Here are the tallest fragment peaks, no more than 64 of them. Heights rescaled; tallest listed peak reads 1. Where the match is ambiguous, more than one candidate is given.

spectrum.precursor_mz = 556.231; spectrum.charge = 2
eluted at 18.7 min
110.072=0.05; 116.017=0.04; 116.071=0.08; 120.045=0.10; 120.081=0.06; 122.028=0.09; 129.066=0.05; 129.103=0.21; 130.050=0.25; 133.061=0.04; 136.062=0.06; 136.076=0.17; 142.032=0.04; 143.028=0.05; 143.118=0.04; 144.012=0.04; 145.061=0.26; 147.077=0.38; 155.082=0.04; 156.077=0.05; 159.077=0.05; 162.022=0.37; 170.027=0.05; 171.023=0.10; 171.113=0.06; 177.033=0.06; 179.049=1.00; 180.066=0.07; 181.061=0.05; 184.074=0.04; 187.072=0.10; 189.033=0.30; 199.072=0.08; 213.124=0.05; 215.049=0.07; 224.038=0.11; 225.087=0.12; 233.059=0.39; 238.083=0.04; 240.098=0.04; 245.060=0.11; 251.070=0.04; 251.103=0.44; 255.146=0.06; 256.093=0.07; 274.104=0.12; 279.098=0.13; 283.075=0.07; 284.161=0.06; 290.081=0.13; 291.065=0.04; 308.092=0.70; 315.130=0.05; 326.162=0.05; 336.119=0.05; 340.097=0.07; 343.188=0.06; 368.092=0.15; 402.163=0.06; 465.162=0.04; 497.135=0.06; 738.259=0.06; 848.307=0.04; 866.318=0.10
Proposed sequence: DYGESGEQVAG 99%
Modified residues: none | Elemental formula: C45H66N12O21 | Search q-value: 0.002 | Protein: Lysosomal protective protein (Ctsa, P16675) | Taxon: Mus musculus | Measured neutral mass: 1110.447 Da | Stretches of unproven order: D1-Y2, S5-E7, A10-G11
Ions assigned: y2-H2O+ 129.066; immonium Y 136.076; y2+ 147.077; a2+ 251.103; b2+ 279.098; b3+ 336.119; b4+ 465.162; b7+ 738.259; b8-H2O+ 848.307; b8+ 866.318

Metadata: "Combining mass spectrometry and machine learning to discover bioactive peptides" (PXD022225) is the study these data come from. The sample is from Mus musculus. Recorded for this sample: material: liver; strain: C57BL/KS; genotype: Lepr db/+; health: lean control; time: age 15 weeks. Enzyme: none (no digestion step). Peptide fragmentation: HCD.